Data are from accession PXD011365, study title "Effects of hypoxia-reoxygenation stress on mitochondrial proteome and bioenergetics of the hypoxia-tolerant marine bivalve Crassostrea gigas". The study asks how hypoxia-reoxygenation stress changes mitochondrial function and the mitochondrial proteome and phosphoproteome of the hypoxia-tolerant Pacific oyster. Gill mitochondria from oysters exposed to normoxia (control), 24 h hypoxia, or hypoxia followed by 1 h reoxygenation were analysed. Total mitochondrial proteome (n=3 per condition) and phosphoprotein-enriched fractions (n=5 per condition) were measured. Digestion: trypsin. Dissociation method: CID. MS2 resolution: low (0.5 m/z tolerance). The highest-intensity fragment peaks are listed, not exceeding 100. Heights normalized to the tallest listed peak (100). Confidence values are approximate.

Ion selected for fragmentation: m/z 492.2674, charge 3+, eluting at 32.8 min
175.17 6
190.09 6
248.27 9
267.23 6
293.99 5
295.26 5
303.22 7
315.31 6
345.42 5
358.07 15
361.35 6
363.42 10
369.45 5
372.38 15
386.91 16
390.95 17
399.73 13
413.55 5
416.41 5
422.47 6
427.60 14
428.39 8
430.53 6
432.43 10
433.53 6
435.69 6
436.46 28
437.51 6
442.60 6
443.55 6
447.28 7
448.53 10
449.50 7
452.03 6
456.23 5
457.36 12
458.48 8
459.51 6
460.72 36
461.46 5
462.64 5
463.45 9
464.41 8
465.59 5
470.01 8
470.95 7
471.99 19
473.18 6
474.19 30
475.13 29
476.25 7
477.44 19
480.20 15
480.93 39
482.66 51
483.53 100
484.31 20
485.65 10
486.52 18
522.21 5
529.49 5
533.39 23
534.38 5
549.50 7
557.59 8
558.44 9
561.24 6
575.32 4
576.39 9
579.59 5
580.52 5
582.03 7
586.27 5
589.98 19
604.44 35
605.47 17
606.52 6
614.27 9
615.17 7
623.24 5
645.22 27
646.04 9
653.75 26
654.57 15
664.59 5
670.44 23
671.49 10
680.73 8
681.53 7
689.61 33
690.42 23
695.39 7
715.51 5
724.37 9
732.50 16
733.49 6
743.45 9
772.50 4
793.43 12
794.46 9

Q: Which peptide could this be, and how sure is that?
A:
- PAKPYGEQATALTK, probability 99%

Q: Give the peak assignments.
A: y2 (248.27) | y3 (361.35) | b7-18^2 (363.42) | b7^2 (372.38) | y4 (432.43) | b8^2 or y12^3 (436.46) | b9^2 (471.99) | p-18^3 (486.52) | y5 (533.39) | y5 iso1 (534.38) | y11^2 (589.98) | y6 (604.44) | y6 iso1 (605.47) | b6 or b12^2 (614.27) | y13^2 (689.61) | y7 (732.50) | y7 iso1 (733.49) | b7 (743.45)

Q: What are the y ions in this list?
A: y2, y3, y4, y5, y6, y7, y11 and y13.

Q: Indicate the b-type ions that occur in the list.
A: b7 and b9.

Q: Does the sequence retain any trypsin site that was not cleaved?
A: No missed sites.